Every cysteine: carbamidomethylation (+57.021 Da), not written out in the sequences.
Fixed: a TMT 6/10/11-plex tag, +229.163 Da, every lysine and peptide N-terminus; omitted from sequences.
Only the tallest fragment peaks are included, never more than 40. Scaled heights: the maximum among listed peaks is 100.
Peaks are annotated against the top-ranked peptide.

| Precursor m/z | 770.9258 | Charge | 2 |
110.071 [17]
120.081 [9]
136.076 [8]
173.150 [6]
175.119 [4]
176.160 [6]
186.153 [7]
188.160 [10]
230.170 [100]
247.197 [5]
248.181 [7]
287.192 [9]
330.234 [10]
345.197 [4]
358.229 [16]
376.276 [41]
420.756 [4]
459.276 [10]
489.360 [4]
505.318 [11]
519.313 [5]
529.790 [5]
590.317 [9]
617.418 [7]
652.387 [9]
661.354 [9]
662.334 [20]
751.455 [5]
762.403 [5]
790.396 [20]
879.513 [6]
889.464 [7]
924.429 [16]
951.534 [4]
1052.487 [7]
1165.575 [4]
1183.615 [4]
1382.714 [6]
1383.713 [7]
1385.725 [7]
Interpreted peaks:
120.081 → immonium F
230.170 → cleaved tag
330.234 → a1
358.229 → b1
376.276 → y1
459.276 → b2
505.318 → y2
590.317 → b3
652.387 → y3
661.354 → b4
751.455 → y4
762.403 → a5
790.396 → b5
889.464 → b6
951.534 → y6
1165.575 → b8
1183.615 → y8
Best hit: QTMAEVFEK
Confidence in the match: 0.99
Monoisotopic mass: 1539.8373 Da | Share of listed intensity explained: 61% | Bonds covered: 8 of 8 | Protein match: Translocation protein SEC63 homolog (Sec63, Q8VHE0) | Organism: Mus musculus | Residues whose order the peaks leave open: none

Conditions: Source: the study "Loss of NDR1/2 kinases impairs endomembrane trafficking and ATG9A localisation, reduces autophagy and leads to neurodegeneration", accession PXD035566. The sample analysed here came from Mus musculus. Hippocampus lysis, trypsin digestion, TMT 10-plex labelling, pooling, C18 cleanup, sequential TiO2/Fe-NTA phosphoenrichment (flow-through for total proteome), high-pH reversed-phase fractionation; DDA on Orbitrap Eclipse with HCD MS2 or SPS MS3. Experimental condition: strain: C57BL/6J background; material: hippocampus; time: postnatal day 20; extract: total proteome (phospho-enrichment flow-through), high-pH reversed-phase fraction; tmt mix: 5 control and 5 Ndr1/2 double knockout hippocampi; fraction: high-pH fraction 4. Proteins were subjected to digestion with trypsin. Setup: Orbitrap Eclipse, HCD.